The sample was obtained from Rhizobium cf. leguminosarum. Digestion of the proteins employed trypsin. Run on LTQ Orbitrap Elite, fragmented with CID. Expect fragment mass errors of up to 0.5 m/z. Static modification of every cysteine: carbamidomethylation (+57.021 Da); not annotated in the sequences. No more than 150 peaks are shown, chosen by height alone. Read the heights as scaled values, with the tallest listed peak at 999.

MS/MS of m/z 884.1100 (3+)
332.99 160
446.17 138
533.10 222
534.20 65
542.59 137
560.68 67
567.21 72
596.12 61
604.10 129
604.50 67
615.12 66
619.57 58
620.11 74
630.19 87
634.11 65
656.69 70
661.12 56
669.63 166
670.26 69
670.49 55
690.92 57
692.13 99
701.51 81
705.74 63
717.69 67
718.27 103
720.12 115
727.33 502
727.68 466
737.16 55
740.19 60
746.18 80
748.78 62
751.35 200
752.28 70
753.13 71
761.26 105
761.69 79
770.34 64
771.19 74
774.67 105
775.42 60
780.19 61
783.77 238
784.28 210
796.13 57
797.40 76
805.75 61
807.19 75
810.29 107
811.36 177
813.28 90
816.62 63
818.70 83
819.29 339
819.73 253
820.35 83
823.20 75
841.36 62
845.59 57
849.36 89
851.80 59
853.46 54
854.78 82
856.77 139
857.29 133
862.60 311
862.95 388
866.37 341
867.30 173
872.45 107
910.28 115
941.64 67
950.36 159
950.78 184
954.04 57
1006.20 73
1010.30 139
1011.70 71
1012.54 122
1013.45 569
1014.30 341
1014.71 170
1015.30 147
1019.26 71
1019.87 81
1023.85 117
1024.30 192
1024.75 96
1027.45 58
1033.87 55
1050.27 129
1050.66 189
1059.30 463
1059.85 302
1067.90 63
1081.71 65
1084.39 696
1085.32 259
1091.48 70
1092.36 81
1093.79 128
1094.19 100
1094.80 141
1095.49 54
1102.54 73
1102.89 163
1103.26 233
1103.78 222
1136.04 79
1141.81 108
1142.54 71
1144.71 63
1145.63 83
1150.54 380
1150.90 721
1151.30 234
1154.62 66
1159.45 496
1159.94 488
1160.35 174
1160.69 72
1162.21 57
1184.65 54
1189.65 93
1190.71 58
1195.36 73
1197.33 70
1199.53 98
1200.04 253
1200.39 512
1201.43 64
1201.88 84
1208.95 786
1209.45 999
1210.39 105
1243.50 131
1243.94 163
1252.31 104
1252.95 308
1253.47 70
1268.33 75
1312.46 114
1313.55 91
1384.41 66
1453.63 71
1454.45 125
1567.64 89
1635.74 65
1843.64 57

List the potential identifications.
  FTLNHPEAPFLADLAM[+15.9949]DFASIVSK | 0.99

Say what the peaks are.
332.99	y3
446.17	y4
533.10	y5
604.10	y6
751.35	y7
866.37	y8
1013.45	y9
1084.39	y10
1312.46	y12
656.69	y12++
748.78	y14++
1019.87	y19++
1201.88	y22++
1252.31	y23++
910.28	b8
1154.62	b10
669.63	b12++
1453.63	b13
727.33	b13++
783.77	b14++
819.29	b15++
950.78	b17++
1024.30	b18++
1059.30	b19++
1103.26	b20++
1159.45	b21++
1209.45	b22++
1252.95	b23++
849.36	y8-NH3
718.27	b13-H2O++
810.29	b15-H2O++
1050.66	b19-H2O++
1150.54	b21-H2O++
1200.04	b22-H2O++
692.13	y13++ or b6-H2O
534.20	y5 isotope
752.28	y7 isotope
867.30	y8 isotope
1014.30	y9 isotope
1085.32	y10 isotope
1313.55	y12 isotope

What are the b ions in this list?
b8, b10, b12, b13, b14, b15, b17, b18, b19, b20, b21, b22 and b23.